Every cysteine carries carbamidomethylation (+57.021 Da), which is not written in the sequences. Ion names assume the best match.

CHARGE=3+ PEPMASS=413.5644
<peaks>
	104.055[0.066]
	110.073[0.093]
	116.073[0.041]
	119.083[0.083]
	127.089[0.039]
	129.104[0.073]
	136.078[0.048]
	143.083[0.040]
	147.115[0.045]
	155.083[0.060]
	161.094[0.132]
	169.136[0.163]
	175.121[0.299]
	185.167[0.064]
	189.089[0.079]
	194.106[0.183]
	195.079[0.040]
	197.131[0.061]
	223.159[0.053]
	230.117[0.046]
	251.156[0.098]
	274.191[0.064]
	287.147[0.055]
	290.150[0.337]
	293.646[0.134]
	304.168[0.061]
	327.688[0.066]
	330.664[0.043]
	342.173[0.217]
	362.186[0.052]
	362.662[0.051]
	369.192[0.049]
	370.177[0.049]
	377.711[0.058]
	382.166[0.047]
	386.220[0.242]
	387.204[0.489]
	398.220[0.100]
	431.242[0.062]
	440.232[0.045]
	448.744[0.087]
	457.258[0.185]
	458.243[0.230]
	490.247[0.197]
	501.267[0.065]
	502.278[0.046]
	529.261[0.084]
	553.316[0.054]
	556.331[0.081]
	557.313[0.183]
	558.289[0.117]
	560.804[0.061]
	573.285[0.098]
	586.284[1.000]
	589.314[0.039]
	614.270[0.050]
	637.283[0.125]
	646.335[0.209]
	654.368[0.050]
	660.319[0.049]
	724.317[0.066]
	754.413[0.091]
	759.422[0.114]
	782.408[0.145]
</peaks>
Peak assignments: 175.121 is y1, 431.242 is y3, 502.278 is y4, 589.314 is y5, 646.335 is y6, 759.422 is y7, 448.744 is y8^2, 230.117 is b2, 440.232 is y8-NH3^2, 560.804 is y10-NH3^2, 110.073 is H immonium
Rank 1: TQLHIGSAQQR, probability 90%
PTMs: none; Formula: C51H87N19O17; Monoisotopic mass: 1237.6527 Da; Precursor mass error: +15.0 ppm; Matched intensity: 15%; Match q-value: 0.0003; From protein: RNA polymerase sigma-54 factor (rpoN, A0A1D2LU76); Position in protein: 426-436; Observed mass: 1237.671 Da; Residues the ladder does not order: T1-Q2
Probably mixed in: RPGSMGPVAPNR [z=3] - 386.220 is y3, 398.220 is b4, 457.258 is y4, 529.261 is b5, 556.331 is y5, 586.284 is b6, 782.408 is b8

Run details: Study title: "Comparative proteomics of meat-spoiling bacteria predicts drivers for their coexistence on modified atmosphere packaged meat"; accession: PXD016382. Conditions of this sample: material: bacterial cells; medium: meat simulation medium; time: exponential growth phase. The peptides result from digestion with trypsin. Fragmentation: HCD; instrument: Q Exactive HF-X.